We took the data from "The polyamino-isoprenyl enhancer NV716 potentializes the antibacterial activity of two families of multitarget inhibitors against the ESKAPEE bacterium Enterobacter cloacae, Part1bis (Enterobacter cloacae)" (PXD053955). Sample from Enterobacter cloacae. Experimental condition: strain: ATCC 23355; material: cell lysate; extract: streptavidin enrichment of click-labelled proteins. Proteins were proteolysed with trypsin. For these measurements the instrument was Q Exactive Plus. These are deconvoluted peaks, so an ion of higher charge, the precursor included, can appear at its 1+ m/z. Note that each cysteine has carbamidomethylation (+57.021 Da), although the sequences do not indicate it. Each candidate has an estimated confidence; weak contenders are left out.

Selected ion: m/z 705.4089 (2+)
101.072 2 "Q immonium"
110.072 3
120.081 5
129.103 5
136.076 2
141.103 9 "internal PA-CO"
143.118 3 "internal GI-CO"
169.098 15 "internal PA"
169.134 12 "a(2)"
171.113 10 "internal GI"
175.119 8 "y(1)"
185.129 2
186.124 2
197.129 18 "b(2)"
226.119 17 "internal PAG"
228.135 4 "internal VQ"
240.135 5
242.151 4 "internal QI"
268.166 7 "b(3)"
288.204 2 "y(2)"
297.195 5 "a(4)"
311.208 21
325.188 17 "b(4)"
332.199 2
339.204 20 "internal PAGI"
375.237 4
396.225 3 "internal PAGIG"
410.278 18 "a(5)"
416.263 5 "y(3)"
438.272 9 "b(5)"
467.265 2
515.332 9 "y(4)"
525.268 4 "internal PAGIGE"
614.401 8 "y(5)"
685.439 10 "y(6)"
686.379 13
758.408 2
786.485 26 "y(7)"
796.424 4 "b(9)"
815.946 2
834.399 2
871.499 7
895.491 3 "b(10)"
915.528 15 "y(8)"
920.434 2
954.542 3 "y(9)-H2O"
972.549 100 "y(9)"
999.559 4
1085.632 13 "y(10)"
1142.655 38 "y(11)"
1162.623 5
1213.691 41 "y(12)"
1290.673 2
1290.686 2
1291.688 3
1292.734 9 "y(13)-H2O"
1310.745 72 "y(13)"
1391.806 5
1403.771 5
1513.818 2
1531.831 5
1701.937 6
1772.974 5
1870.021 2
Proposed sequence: VPAGIGETAVVQIR (confidence 99%)
Modifications: none; Share of listed intensity explained: 81%; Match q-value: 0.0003; Measured neutral mass: 1408.803 Da; Order not fixed by the main ion series: none